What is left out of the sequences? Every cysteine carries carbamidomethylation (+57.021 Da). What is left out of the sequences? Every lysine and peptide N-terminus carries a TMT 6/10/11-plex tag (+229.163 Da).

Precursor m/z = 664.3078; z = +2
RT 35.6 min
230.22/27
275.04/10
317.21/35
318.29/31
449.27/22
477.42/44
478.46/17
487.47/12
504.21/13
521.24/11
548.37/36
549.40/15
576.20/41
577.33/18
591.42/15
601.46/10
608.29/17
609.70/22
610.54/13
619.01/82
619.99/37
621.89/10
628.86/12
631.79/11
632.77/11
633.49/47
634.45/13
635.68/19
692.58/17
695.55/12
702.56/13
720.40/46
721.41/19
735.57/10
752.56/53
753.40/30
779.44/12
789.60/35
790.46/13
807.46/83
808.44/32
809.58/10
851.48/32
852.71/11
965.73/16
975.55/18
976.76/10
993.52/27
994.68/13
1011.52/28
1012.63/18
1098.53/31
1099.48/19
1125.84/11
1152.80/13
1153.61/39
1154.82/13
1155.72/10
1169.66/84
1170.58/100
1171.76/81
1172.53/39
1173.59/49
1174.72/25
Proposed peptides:
1. SCVGSSWCR, probability 99%
Elemental formula: C51[13C]4H87N16[15N]O17S2
Calculated mass: 1326.6012 Da
Precursor mass error: -0.1 ppm
Explained intensity: 40%
Bonds covered: 8 of 8
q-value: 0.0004
From protein: Rieske domain-containing protein (PECAL_2P02240, A0A8J2WYU7)
Protein's organism: Pelagomonas calceolata
Neutral mass: 1326.601 Da
Residues whose order the peaks leave open: none
Marked peaks:
230.22/27 ?
275.04/10 ?
317.21/35 b_1 or y_2-H2O
318.29/31 ?
449.27/22 a_2
477.42/44 b_2
478.46/17 b_2 iso1
487.47/12 ?
504.21/13 ?
521.24/11 y_3
548.37/36 a_3
549.40/15 ?
576.20/41 ?
577.33/18 ?
591.42/15 ?
601.46/10 ?
608.29/17 y_4
609.70/22 ?
610.54/13 ?
619.01/82 ?
619.99/37 ?
621.89/10 ?
628.86/12 ?
631.79/11 ?
632.77/11 ?
633.49/47 b_4
634.45/13 b_4 iso1
635.68/19 ?
692.58/17 ?
695.55/12 ?
702.56/13 ?
720.40/46 b_5
721.41/19 b_5 iso1
735.57/10 ?
752.56/53 y_6
753.40/30 y_6 iso1
779.44/12 a_6
789.60/35 ?
790.46/13 ?
807.46/83 b_6
808.44/32 b_6 iso1
809.58/10 ?
851.48/32 y_7
852.71/11 ?
965.73/16 ?
975.55/18 b_7-H2O
976.76/10 ?
993.52/27 b_7
994.68/13 b_7 iso1
1011.52/28 y_8
1012.63/18 y_8 iso1
1098.53/31 ?
1099.48/19 ?
1125.84/11 ?
1152.80/13 ?
1153.61/39 b_8
1154.82/13 ?
1155.72/10 ?
1169.66/84 ?
1170.58/100 ?
1171.76/81 ?
1172.53/39 ?
1173.59/49 ?
1174.72/25 ?

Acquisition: Sample organism: Pelagomonas calceolata. Experimental condition: strain: CCMP1756; material: cells; medium: Aquil synthetic seawater; mixed conditions: iron replete, deplete and resupply at high and low light, day and night, plus pooled reference; fraction: 9. Protein digestion was performed with trypsin. Setup: LTQ Orbitrap Velos, CID. Expect fragment mass errors of up to 0.5 m/z.